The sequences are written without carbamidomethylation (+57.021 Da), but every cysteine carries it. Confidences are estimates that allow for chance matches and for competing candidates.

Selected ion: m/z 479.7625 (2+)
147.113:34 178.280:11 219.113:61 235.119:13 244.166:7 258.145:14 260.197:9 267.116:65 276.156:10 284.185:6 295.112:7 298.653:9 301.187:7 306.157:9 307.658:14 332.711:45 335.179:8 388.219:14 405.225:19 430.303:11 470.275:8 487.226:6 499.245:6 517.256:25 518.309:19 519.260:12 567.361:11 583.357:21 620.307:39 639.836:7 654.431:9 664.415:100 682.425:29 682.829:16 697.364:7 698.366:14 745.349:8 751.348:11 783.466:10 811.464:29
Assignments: 147.113 is y1 +K, 260.197 is y2 +L, 430.303 is y4 +AV, 567.361 is y5 +H, 284.185 is y5++, 664.415 is y6 +P, 332.711 is y6++, 295.112 is b2 +YM, 267.116 is a2, 306.157 is int(PHA), 405.225 is int(PHAV), 518.309 is int(PHAVL)
Assignment: YMPHAVLK
Estimated confidence: firm, 99%
Mods: none
Elemental formula: C45H71N11O10S
Calculated mass: 957.5106 Da
Precursor error: -0.2 ppm
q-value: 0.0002
Observed mass: 957.510 Da

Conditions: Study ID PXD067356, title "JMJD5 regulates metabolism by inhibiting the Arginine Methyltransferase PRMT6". The study's record names Homo sapiens and Mus musculus. Sample conditions: genotype: JMJD5 wild type. Peptides were generated by digestion with trypsin. Instrument: Orbitrap Fusion Lumos, HCD.